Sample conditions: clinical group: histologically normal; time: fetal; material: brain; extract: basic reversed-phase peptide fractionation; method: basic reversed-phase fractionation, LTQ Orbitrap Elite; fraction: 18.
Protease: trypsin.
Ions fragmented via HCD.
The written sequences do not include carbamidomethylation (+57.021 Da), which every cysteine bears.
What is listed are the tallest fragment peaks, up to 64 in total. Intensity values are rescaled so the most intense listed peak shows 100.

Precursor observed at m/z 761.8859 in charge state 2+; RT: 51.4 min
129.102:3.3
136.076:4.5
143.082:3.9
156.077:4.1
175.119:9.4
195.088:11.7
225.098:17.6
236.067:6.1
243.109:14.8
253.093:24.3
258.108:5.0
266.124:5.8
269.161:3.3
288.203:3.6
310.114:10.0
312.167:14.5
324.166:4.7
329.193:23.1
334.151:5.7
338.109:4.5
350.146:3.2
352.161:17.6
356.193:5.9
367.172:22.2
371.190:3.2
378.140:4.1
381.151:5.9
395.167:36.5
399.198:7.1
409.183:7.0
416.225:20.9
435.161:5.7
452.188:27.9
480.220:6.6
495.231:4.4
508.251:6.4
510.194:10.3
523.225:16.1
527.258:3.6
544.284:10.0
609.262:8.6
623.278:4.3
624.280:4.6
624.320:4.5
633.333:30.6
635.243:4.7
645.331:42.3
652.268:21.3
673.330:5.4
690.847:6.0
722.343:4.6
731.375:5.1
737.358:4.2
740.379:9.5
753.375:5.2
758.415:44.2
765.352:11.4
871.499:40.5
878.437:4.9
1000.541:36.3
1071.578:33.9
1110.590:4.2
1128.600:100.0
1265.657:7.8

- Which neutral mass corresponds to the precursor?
  Take the m/z, subtract 1.00728, multiply what remains by 2, and you get 1521.757 Da.

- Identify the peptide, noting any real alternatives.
  * [+43.0058]-VDHGAEIITQSPGR (secure, 99%)

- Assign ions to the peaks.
  y11	1128.600
y7	758.415
y6	645.331
y8	871.499
b3	395.167
y9	1000.541
y10	1071.578
y12++	633.333
b4	452.188
DH internal	253.093
y3	329.193
a3	367.172
b6	652.268
y4	416.225
DH-CO internal	225.098
b5	523.225
y3-NH3	312.167
HG internal	195.088
b7	765.352
DHG internal	310.114
y5	544.284
y1	175.119
y12	1265.657
y4-NH3	399.198
y13++	690.847
DHGA internal	381.151
HGA internal	266.124
prec-NH3++	753.375
b2	258.108
b8	878.437
a5	495.231
a7	737.358
y11-H2O	1110.590
b1	143.082
y5-NH3	527.258
GAEI internal	371.190

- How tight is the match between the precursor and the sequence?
  Theoretical m/z = 761.8841, thus error = +2.4 ppm.